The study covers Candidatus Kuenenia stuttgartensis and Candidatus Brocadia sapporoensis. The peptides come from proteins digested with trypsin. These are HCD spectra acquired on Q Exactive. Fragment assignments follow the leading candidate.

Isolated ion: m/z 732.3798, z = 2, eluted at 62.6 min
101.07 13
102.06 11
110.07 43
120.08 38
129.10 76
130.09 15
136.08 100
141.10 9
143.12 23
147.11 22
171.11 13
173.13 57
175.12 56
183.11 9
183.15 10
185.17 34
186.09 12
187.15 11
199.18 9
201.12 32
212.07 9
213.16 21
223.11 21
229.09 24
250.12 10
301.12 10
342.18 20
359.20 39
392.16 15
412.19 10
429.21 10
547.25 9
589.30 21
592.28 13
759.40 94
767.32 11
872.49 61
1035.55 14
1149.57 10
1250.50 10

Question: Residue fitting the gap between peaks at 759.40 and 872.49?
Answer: Measured gap 113.09 versus residue mass 113.08: a match to leucine or isoleucine (L/I).

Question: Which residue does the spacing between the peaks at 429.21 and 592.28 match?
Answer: The residue matching the gap of 163.07 is tyrosine (Y), residue mass 163.06.

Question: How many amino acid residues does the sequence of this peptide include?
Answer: Number of residues: 13.

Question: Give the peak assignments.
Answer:
  102.06 immonium E
  136.08 immonium Y
  143.12 internal IG-CO
  171.11 internal IG
  173.13 a2
  175.12 y1
  183.11 b2-H2O
  201.12 b2
  229.09 internal NN
  342.18 y3-NH3
  359.20 y3
  392.16 internal NNY
  412.19 b4-NH3
  429.21 b4
  589.30 y5
  592.28 b5
  759.40 y7
  872.49 y8
  1035.55 y9

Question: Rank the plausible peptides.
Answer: SLNNYIGITEPSR, firm

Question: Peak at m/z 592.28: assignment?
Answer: It is b5 at m/z 592.28: the first 5 residues (SLNNY), charge 1+.

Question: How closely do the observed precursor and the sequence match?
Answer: Referenced to the computed m/z of 732.3781, the error is +2.3 ppm.

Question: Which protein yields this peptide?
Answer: Tyrosine--tRNA ligase (tyrS, Q1PZV2, Kuenenia stuttgartiensis), residues 235 to 247.